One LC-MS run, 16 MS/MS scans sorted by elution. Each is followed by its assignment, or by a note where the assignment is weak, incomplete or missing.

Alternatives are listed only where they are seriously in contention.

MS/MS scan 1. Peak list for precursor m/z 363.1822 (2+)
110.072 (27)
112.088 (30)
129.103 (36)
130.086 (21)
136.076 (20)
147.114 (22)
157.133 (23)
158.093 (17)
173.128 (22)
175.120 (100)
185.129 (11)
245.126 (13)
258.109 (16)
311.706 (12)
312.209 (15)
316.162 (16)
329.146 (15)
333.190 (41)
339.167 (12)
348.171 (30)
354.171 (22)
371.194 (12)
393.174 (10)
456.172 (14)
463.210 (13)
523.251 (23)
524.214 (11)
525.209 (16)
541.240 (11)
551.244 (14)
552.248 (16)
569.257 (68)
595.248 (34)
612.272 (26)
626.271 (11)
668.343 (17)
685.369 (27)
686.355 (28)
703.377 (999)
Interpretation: IAGEASR + a sodium ion in place of a proton (+21.982 Da) (site open)
Certainty: good
Peak assignments:
immonium R-NH3: 112.088
a2: 157.133
y1-NH3: 158.093
y1: 175.120
b2: 185.129
y2-NH3: 245.126
y3-NH3: 316.162
y3: 333.190
b4: 393.174
a6: 523.251
y5-NH3: 524.214
y5: 541.240
b6: 551.244
y6-NH3: 595.248
y6: 612.272

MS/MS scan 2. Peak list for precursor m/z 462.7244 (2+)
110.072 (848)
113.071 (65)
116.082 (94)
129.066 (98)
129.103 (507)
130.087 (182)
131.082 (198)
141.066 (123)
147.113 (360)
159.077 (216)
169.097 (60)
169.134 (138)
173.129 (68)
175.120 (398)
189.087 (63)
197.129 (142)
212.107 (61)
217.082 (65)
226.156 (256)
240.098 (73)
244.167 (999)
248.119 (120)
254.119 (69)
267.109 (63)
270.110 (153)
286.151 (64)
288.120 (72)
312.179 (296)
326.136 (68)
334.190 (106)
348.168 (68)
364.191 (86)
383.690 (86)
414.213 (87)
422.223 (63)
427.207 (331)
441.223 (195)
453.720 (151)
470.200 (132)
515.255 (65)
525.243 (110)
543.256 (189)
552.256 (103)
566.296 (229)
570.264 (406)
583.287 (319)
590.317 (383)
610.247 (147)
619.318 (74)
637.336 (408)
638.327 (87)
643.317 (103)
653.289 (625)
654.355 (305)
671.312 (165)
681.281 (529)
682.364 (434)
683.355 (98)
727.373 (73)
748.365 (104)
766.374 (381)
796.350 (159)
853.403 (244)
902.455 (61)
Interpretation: not identified

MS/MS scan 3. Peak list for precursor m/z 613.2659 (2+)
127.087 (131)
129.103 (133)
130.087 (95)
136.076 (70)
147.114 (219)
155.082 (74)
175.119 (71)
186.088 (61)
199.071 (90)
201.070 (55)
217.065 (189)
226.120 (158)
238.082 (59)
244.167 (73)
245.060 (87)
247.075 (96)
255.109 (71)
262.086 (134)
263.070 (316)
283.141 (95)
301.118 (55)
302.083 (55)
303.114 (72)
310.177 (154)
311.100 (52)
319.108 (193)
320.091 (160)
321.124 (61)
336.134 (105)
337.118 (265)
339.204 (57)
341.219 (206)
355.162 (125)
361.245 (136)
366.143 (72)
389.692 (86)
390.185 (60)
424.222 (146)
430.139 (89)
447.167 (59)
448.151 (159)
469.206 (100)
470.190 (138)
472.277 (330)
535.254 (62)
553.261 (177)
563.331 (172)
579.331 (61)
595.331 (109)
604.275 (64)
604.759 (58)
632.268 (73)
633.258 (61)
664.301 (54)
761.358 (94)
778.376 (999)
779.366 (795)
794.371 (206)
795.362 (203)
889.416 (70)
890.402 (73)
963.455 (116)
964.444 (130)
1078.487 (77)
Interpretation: M[+15.9949]N[+0.9840]GQPQENYK
Certainty: fair
Other possibilities: M[+15.9949]NGQ[+0.9840]PQENYK (speculative); M[+15.9949]NGQPQ[+0.9840]ENYK (speculative)
The site of the modification is ambiguous.
Peak assignments for the leading candidate:
y1-H2O: 129.103
y1-NH3: 130.087
immonium Y: 136.076
y1: 147.114
b2-CH4SO: 199.071
b2-H2O: 245.060
b2: 263.070
internal GQP: 283.141
internal N[+0.9840]GQ: 301.118
b3-H2O: 302.083
y2: 310.177
b3: 320.091
internal PQE: 355.162
y6^2+: 389.692
y3: 424.222
b4-H2O: 430.139
b4: 448.151
internal PQEN: 469.206
y4-H2O: 535.254
y4: 553.261
internal PQENY: 632.268
y5-NH3: 664.301
y6-NH3: 761.358
y6: 778.376
y7-NH3: 889.416
y8: 963.455
y9: 1078.487

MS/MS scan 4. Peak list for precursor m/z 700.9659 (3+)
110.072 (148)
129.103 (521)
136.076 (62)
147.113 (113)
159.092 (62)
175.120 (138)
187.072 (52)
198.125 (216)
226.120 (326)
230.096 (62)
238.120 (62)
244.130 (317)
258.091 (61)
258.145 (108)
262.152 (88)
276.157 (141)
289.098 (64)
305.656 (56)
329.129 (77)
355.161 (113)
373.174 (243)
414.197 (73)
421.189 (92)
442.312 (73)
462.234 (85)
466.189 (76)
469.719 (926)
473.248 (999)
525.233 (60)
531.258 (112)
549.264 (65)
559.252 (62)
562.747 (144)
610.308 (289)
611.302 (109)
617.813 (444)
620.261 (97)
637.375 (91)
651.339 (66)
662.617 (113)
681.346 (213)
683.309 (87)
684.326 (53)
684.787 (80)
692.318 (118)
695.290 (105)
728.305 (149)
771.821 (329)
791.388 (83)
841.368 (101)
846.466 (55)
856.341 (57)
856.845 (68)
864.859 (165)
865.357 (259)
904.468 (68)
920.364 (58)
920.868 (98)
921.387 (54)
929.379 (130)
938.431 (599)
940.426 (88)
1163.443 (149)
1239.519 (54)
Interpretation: N[+0.9840]KEWSSEDGEPC[+57.0215]AHPNSR
Certainty: firm
Theoretical neutral mass: 2099.8603 Da; Mass error: +7.4 ppm; Protein: Phosphoenolpyruvate carboxykinase, cytosolic [GTP] (PCK1, P35558); Species: Homo sapiens
Peak assignments:
immonium H: 110.072
immonium W: 159.092
y1: 175.120
internal GE: 187.072
b2-H2O: 226.120
internal PC[+57.0215]-CO: 230.096
b2: 244.130
internal PC[+57.0215]: 258.091
internal KE: 258.145
y2: 262.152
y5^2+: 305.656
internal PC[+57.0215]A: 329.129
b3-H2O: 355.161
b3: 373.174
y7^2+: 421.189
internal PC[+57.0215]AH: 466.189
y8^2+: 469.719
y4: 473.248
y9-H2O^2+: 525.233
a4: 531.258
b4: 559.252
y10^2+: 562.747
y5: 610.308
y11^2+: 620.261
y17^3+: 662.617
y6: 681.346
y12^2+: 684.787
precursor-NH3^3+: 695.290
y13^2+: 728.305
y14^2+: 771.821
y7: 841.368
y15-NH3^2+: 856.341
y15-NH3^2+ isotope: 856.845
y15^2+: 864.859
y15^2+ isotope: 865.357
b16^2+: 920.364
y16-NH3^2+: 920.868
y8-NH3: 921.387
y16^2+: 929.379
y8: 938.431
b10: 1163.443
y11: 1239.519

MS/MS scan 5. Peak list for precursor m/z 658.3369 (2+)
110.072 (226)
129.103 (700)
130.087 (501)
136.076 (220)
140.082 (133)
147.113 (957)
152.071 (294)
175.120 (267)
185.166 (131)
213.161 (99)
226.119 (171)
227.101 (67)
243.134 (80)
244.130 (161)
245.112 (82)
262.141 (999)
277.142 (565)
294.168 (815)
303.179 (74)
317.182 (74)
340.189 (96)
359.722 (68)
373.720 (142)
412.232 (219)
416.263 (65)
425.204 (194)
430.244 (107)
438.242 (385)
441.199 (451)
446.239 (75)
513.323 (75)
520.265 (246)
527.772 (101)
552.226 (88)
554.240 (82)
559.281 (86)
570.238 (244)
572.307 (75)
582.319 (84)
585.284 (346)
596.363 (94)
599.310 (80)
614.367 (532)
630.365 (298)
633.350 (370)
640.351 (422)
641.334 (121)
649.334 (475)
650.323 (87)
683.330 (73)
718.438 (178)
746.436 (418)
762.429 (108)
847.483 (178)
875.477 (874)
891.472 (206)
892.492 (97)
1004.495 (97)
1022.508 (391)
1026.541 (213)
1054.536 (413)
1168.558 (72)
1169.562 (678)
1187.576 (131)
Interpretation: no confident match

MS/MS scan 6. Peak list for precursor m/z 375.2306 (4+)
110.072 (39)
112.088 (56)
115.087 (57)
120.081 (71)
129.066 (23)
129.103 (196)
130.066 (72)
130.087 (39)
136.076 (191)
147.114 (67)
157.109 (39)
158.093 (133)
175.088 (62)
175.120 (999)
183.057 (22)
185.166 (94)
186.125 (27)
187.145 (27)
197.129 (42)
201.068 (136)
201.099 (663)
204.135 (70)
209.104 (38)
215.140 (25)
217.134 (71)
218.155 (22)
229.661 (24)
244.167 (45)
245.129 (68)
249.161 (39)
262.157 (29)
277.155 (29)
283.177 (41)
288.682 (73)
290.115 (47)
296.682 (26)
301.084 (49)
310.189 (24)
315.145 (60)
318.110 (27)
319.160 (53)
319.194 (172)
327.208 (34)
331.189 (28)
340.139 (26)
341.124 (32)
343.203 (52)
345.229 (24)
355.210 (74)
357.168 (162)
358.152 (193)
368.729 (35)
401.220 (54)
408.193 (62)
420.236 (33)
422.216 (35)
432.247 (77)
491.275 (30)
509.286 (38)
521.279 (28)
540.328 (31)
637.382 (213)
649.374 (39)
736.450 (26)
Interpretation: LKPFYLVPK[+57.0215]HAK
Certainty: fair
Peak assignments:
immonium H: 110.072
immonium F: 120.081
y1-H2O: 129.103
y1-NH3: 130.087
immonium Y: 136.076
y1: 147.114
y4-NH3^2+: 262.157
y5^2+: 319.194
y3: 355.210
y6^2+: 368.729
y4: 540.328
y5: 637.382
b5: 649.374
y6: 736.450

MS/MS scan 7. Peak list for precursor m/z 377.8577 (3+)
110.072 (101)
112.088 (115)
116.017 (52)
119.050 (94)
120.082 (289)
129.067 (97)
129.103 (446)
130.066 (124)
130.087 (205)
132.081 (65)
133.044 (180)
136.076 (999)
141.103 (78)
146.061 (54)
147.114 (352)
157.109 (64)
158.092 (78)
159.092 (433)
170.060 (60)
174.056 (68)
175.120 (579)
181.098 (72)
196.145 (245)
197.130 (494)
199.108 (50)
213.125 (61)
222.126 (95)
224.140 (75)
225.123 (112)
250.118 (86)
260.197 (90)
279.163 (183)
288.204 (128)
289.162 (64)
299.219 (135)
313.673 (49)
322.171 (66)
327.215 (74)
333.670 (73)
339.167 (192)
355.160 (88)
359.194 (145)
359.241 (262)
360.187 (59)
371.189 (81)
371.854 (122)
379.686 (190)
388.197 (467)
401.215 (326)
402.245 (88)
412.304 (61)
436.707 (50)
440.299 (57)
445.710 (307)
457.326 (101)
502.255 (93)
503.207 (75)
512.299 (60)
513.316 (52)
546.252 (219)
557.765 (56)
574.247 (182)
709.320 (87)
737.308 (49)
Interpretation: QLDW[+31.9898]RPER
Certainty: good
Theoretical neutral mass: 1130.5469 Da; Mass error: +3.9 ppm; Protein: 17S U2 SnRNP complex component HTATSF1 (HTATSF1, O43719); Species: Homo sapiens
Peak assignments:
immonium R-NH3: 112.088
y1-H2O: 157.109
y1-NH3: 158.092
immonium W: 159.092
y1: 175.120
b2-H2O: 224.140
b2-NH3: 225.123
y4^2+: 279.163
b3-H2O: 339.167
precursor-H2O^3+: 371.854
y5-NH3^2+: 379.686
y5^2+: 388.197
y3: 401.215
y6-H2O^2+: 436.707
y6^2+: 445.710
y7^2+: 502.255

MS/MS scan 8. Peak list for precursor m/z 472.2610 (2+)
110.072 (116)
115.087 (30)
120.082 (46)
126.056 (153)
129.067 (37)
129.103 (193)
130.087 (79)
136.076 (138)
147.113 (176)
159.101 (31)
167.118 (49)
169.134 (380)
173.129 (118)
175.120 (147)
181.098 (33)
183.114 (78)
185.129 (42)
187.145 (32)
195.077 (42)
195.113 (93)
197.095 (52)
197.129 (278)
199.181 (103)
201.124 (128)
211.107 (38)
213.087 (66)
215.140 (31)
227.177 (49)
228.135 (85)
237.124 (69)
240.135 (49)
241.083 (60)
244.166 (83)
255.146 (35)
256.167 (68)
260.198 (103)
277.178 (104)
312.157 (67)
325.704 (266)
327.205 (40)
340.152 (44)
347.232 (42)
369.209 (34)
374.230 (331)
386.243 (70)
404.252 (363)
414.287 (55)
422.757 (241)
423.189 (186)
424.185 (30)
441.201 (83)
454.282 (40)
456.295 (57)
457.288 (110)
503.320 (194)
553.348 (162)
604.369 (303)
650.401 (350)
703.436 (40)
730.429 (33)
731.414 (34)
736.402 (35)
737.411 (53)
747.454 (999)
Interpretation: EE[-18.0106]VTVGSLK
Certainty: tentative
Other possibilities: E[-18.0106]EVTVGSLK (tentative)
The site of the modification is ambiguous.
Protein: Stimulator of interferon genes protein (STING1, Q86WV6); Species: Homo sapiens
Peak assignments for the leading candidate:
y1-H2O: 129.103
y1-NH3: 130.087
y1: 147.113
a2: 213.087
b2: 241.083
y2: 260.198
a3: 312.157
b3: 340.152
y3: 347.232
y4-H2O: 386.243
y4: 404.252
b4-H2O: 423.189
b4: 441.201
y5: 503.320
y6: 604.369
y7: 703.436

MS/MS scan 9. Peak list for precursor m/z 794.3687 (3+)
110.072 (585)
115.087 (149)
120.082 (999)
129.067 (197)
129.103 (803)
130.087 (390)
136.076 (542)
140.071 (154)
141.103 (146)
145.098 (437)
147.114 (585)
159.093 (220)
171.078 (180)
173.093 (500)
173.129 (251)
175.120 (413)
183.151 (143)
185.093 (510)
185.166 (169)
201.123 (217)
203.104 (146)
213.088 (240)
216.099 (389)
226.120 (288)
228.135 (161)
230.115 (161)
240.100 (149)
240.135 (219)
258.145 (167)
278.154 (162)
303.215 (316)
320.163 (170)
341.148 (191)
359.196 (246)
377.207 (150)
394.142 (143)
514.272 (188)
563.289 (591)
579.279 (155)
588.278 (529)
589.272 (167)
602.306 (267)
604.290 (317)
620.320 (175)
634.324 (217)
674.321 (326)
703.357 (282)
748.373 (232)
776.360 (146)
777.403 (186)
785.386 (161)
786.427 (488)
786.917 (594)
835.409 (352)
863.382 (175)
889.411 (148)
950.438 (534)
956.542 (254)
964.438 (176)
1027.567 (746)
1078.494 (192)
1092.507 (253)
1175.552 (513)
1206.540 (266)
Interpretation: TAFFHVC[+57.0215]TQNPQDSQW[+15.9949]DRK
Certainty: fair
Peak assignments:
immonium H: 110.072
immonium F: 120.082
y1-H2O: 129.103
y1-NH3: 130.087
a2: 145.098
y1: 147.114
immonium W: 159.093
b2: 173.093
internal SQ: 216.099
internal PQ: 226.120
internal TQ: 230.115
y2: 303.215
b3: 320.163
internal PQD: 341.148
y9-H2O^2+: 579.279
y9^2+: 588.278
y4-H2O: 602.306
b5: 604.290
y4: 620.320
b6: 703.357
y5: 748.373
y6: 835.409
b7: 863.382
y14^2+: 889.411
y7: 950.438
b8: 964.438
y8: 1078.494
b9: 1092.507
y9: 1175.552
b10: 1206.540

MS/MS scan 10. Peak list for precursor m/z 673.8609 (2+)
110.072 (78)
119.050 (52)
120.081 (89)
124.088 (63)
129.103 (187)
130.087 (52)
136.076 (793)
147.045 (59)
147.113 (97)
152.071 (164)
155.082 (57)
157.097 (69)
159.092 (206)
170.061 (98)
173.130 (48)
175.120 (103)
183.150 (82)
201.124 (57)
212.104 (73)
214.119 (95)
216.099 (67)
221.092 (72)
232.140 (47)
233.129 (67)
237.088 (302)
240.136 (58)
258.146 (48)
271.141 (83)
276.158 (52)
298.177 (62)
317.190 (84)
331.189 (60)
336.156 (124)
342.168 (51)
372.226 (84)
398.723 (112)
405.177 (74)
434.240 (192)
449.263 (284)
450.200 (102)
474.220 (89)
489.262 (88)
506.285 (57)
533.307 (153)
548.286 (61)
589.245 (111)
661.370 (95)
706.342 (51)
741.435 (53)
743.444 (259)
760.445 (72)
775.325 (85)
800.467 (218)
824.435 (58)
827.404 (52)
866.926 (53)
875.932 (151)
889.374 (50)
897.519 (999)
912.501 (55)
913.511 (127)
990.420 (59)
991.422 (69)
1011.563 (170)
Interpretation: not identified

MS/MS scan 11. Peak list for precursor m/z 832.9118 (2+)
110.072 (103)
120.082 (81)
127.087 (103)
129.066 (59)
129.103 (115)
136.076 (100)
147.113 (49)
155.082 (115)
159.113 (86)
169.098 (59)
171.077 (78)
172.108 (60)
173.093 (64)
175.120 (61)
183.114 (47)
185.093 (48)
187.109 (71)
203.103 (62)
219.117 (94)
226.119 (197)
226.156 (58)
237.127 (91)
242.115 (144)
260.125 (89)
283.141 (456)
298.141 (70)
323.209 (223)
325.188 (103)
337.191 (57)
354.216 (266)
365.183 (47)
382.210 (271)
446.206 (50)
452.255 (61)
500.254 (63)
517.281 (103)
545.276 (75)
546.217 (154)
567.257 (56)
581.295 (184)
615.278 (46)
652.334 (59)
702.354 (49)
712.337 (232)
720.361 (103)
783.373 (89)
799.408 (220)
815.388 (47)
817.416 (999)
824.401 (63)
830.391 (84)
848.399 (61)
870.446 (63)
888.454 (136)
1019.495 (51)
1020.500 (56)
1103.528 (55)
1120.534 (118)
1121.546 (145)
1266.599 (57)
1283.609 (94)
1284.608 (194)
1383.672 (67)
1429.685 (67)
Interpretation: PQGPPPQGDNKSQSAR isolated at M+1
Certainty: speculative
Other possibilities: KNW[+31.9898]VVTGADDMQIR (speculative)
Another sequence also explains some of the peaks.
Peak assignments for the leading candidate:
y1: 175.120
b2: 226.119
b3: 283.141
b7: 702.354

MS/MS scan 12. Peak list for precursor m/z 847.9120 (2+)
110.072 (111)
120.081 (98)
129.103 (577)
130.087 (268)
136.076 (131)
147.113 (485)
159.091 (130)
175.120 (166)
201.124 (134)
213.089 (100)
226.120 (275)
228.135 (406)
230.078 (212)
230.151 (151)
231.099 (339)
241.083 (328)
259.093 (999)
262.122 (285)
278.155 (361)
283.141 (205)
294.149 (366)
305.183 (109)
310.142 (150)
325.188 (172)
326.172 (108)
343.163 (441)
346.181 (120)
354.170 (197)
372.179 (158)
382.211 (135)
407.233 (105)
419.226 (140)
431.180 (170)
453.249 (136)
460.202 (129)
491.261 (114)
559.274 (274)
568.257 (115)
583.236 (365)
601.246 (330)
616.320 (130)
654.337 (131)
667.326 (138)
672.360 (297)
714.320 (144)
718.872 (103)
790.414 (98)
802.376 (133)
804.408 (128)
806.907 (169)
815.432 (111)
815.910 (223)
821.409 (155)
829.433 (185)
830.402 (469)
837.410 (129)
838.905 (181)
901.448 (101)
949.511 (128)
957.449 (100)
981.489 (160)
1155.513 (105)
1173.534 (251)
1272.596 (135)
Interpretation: EEINDIKDTDVIM[+31.9898]K
Certainty: good
Theoretical neutral mass: 1693.8080 Da; Mass error: +0.8 ppm; Protein: Cyclic GMP-AMP synthase (CGAS, Q8N884); Species: Homo sapiens
Peak assignments:
y1-H2O: 129.103
y1-NH3: 130.087
y1: 147.113
a2: 231.099
b2-H2O: 241.083
b2: 259.093
y2: 310.142
internal IND: 343.163
b3-H2O: 354.170
b3: 372.179
internal DTDV: 431.180
internal KDTD: 460.202
b5-H2O: 583.236
b5: 601.246
b6: 714.320
y12^2+: 718.872
precursor-H2O^2+: 838.905
b8: 957.449
y8: 981.489
b10-H2O: 1155.513
b10: 1173.534
b11: 1272.596

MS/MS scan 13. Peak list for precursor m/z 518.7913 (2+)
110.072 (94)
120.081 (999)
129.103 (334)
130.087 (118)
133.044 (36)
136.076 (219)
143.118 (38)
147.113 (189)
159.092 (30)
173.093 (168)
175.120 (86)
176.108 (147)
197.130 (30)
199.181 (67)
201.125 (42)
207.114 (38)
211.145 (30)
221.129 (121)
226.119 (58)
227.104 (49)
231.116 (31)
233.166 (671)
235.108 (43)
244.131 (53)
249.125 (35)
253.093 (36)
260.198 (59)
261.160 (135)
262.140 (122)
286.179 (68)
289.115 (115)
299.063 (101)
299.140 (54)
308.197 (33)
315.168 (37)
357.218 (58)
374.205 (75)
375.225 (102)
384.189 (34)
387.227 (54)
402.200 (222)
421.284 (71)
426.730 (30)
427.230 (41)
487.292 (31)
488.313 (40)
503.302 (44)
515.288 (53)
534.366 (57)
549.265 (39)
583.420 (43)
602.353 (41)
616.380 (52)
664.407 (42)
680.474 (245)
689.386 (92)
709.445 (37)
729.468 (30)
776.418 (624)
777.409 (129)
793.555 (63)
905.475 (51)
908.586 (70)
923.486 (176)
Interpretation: LFSSNLIDK
Certainty: firm
Theoretical neutral mass: 1035.5601 Da; Mass error: +7.7 ppm; Protein: Cyclic GMP-AMP synthase (CGAS, Q8N884); Species: Homo sapiens
Peak assignments:
immonium F: 120.081
y1-H2O: 129.103
y1-NH3: 130.087
y1: 147.113
internal FS-CO: 207.114
a2: 233.166
internal FS: 235.108
y2-H2O: 244.131
b2: 261.160
y2: 262.140
internal SSN: 289.115
internal SNL: 315.168
y3-H2O: 357.218
y3: 375.225
internal SSNL: 402.200
y4: 488.313
b5: 549.265
y5: 602.353
y6: 689.386
y7: 776.418
y8-H2O: 905.475
y8: 923.486

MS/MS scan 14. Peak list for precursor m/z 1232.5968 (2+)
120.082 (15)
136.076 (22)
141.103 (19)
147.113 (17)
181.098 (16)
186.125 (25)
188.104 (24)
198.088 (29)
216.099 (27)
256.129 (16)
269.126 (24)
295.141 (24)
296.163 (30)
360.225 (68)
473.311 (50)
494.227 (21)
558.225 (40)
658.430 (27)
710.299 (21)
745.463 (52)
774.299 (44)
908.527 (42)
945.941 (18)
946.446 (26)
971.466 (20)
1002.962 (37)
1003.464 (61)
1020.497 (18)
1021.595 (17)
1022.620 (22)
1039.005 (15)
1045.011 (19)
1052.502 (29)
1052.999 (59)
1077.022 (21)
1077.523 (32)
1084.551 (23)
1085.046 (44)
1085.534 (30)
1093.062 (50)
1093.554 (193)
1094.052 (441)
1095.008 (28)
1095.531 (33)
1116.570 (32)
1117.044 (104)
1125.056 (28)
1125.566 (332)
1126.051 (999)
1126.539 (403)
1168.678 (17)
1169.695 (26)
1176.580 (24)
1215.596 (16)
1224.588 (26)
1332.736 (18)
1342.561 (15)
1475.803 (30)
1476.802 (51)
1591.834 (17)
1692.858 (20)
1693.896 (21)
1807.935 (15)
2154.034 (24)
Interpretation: NTPPTM[+15.9949]DTDGSYFLYSK[+57.0215]LNVK
Certainty: tentative
Peak assignments:
immonium F: 120.082
immonium Y: 136.076
y1: 147.113
a2: 188.104
b2-H2O: 198.088
b2: 216.099
b3-H2O: 295.141
y3: 360.225
y4: 473.311
b5-NH3: 494.227
y5: 658.430
y6: 745.463
y7: 908.527
y8: 1021.595
b18^2+: 1052.999
y19^2+: 1125.056
y9: 1168.678
y12: 1475.803
y12 isotope: 1476.802

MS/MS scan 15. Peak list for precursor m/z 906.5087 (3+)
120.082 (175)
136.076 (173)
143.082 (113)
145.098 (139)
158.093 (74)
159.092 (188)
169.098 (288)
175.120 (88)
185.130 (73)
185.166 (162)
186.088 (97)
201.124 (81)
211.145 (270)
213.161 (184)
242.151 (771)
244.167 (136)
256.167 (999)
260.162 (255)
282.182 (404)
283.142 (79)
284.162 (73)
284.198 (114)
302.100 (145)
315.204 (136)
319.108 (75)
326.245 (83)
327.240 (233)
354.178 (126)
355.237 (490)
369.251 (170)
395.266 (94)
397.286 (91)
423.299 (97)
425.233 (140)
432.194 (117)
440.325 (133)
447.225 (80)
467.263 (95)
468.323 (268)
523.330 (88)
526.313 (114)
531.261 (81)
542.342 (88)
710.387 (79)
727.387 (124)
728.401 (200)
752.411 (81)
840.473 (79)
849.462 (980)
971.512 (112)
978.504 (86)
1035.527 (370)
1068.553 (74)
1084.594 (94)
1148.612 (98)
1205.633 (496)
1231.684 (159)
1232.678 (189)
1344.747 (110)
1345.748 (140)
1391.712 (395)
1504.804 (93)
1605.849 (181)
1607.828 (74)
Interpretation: AALVLLSAC[+57.0215]LVTLWGLGEPPEHTLR isolated at M+1
Certainty: firm
Theoretical neutral mass: 2715.4782 Da; Protein: Stimulator of interferon genes protein (STING1, Q86WV6); Species: Homo sapiens
Peak assignments:
b2: 143.082
y1-NH3: 158.093
immonium W: 159.092
y1: 175.120
internal AL: 185.130
internal LV-CO: 185.166
internal LS: 201.124
internal LV: 213.161
b3: 256.167
internal ALV: 284.198
internal SAC[+57.0215]: 319.108
internal LVL: 326.245
a4: 327.240
b4: 355.237
internal ALVL: 397.286
y7^2+: 425.233
internal LSAC[+57.0215]: 432.194
a5: 440.325
b5: 468.323
y4: 526.313
y6: 752.411
y7: 849.462
y8: 978.504
y9: 1035.527
y19^2+: 1068.553
y10: 1148.612
y11: 1205.633
y12: 1391.712
y13: 1504.804
y14: 1605.849

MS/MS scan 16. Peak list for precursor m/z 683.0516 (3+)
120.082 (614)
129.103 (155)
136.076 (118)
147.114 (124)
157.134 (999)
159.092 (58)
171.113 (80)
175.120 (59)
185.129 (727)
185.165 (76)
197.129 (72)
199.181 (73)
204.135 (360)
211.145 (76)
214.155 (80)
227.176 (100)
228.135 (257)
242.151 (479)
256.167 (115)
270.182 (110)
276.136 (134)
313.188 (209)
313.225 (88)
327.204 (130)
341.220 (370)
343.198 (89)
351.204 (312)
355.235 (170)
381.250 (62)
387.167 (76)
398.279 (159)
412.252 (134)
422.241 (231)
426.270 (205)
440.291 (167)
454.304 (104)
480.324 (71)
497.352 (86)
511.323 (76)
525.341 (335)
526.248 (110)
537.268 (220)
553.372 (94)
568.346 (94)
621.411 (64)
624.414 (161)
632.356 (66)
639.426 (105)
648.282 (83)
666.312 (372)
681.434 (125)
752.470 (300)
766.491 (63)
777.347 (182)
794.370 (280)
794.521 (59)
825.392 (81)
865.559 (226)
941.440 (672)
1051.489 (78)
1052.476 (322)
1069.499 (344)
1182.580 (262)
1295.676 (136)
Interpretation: LIQGLVLDHGARHPDM[+15.9949]KK isolated at M+3
Certainty: fair
Peak assignments:
y1-H2O: 129.103
y1: 147.114
a2: 199.181
b2: 227.176
b3: 355.235
b4: 412.252
y3: 422.241
b5: 525.341
y4: 537.268
b6: 624.414

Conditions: Taxonomy: Homo sapiens. Proteins were cut into peptides with trypsin. Fragmentation by HCD; spectra measured on Q Exactive.